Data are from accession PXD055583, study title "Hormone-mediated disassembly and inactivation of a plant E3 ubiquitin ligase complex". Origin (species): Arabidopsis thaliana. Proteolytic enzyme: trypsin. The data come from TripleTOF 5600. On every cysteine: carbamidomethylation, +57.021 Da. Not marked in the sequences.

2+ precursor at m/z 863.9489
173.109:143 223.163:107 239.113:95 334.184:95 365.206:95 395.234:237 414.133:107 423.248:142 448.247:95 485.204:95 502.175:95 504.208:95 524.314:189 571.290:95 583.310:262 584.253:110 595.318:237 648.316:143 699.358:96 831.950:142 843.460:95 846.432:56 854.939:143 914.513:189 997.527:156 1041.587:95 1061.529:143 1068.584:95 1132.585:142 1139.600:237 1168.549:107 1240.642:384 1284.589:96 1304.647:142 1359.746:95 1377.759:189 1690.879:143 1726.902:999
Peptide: TALHTAAM[Oxidation]ANNVELVR, 90%
Modified residues: oxidation on M8 | Precursor error: +0.0 ppm | Explained intensity: 20% | Bond coverage: 5 of 15 | Residues whose order the peaks leave open: T1-H4, T5-A6, N10-R16
Ion assignments:
173.109 143 ?
223.163 107 ?
239.113 95 ?
334.184 95 ?
365.206 95 ?
395.234 237 ?
414.133 107 ?
423.248 142 ?
448.247 95 ?
485.204 95 ?
502.175 95 ?
504.208 95 ?
524.314 189 ?
571.290 95 ?
583.310 262 ?
584.253 110 ?
595.318 237 b6
648.316 143 ?
699.358 96 ?
831.950 142 precursor-64^2
843.460 95 y7
846.432 56 ?
854.939 143 precursor-18^2
914.513 189 y8
997.527 156 ?
1041.587 95 ?
1061.529 143 y9
1068.584 95 ?
1132.585 142 y10
1139.600 237 ?
1168.549 107 ?
1240.642 384 ?
1284.589 96 ?
1304.647 142 y12
1359.746 95 ?
1377.759 189 ?
1690.879 143 ?
1726.902 999 ?